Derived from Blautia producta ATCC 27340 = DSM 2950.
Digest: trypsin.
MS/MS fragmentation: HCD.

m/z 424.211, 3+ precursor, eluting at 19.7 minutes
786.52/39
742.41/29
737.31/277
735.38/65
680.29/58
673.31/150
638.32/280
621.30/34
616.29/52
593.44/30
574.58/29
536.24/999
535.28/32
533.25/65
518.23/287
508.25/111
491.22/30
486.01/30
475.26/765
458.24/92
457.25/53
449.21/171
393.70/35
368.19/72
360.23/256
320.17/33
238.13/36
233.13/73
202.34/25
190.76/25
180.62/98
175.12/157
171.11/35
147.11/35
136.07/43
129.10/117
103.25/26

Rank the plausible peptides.
RYESPYN(deam)GKR (very strong)

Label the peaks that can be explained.
y1: 175.12
y3: 360.23
y3(2+): 180.62
y4: 475.26
y4(2+): 238.13
y5: 638.32
y6: 735.38
y6(2+): 368.19
b2: 320.17
b3: 449.21
b4: 536.24
y4-18: 457.25
y4-17: 458.24
y5-17: 621.30
b4-18: 518.23
a4: 508.25
Y immonium: 136.07

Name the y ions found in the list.
y1, y3, y4, y5 and y6.

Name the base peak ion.
Peak at m/z 536.24, assigned b4: the first 4 residues (RYES), charge 1+.

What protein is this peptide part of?
3-hydroxyacyl-CoA dehydrogenase (E5259_28590, A0A7G5N2W1), residues 3 to 12.